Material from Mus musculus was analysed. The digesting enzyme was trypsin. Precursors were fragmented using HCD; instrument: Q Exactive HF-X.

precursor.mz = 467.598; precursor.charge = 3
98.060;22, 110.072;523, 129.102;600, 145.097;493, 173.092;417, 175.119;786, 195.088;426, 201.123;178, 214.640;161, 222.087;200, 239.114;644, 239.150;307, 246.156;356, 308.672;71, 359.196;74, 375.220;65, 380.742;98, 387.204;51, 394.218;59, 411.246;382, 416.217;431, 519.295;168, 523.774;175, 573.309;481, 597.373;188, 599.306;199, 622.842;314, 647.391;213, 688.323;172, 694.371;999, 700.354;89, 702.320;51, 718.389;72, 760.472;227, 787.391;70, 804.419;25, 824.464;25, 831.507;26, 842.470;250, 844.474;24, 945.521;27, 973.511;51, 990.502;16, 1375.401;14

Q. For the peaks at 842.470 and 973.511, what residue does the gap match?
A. Gap of 131.041 observed, consistent with residue mass 131.040 for methionine (M).

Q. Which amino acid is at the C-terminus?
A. The residue is arginine (R).

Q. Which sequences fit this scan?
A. {"VRVELSTGMPRR": "99%"}

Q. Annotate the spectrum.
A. 175.119 = y1+ | 573.309 = y10++ | 411.246 = y3-NH3+ | 239.150 = b2-NH3+ | 842.470 = b8+ | 599.306 = y5-NH3+ | 597.373 = b5+ | 523.774 = y9++ | 214.640 = y3++ | 700.354 = y6-NH3+ | 359.196 = y6++ | 308.672 = y5++ | 787.391 = y7-NH3+ | 973.511 = b9+ | 945.521 = a9+ | 804.419 = y7+ | 824.464 = b8-H2O+

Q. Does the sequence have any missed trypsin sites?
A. Missed sites: 2, after R2 and R11.